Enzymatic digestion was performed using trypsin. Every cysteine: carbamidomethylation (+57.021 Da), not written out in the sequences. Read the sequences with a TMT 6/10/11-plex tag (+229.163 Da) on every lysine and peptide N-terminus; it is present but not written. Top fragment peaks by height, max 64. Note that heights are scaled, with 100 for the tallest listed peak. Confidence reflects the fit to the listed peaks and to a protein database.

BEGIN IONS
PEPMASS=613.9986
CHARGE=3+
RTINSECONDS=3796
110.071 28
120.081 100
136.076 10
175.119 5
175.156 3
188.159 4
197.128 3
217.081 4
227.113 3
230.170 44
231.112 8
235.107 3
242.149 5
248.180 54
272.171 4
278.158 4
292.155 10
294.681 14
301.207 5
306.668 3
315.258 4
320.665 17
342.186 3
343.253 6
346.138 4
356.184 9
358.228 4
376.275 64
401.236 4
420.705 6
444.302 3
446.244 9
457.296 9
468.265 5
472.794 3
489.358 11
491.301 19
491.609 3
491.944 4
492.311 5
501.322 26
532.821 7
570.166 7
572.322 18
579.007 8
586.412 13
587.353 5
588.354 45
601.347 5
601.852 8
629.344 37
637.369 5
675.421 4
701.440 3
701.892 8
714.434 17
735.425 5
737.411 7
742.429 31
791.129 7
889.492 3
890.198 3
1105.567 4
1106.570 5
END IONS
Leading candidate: AGVN[Deamidated]GLFTDFPDK (prob. 99%)
Modifications: deamidation on N4
Elemental formula: C79[13C]8H132N16[15N]2O25
Calculated monoisotopic mass: 1838.9820 Da
Mass error: -4.4 ppm
Explained intensity: 54%
Bond coverage: 11 of 12
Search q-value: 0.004
Order not shown by the fragments: T8-D9
Labelled peaks: imm. F at 120.081; int TD at 217.081; tag ion at 230.170; y3++ at 294.681; b1+ at 301.207; b2+ at 358.228; y1+ at 376.275; b3+ at 457.296; y2+ at 491.301; b4+ at 572.322; y3+ at 588.354; a5+ at 601.347; b5+ at 629.344; a6+ at 714.434; y4+ at 735.425; b6+ at 742.429; b7+ at 889.492; b9+ at 1105.567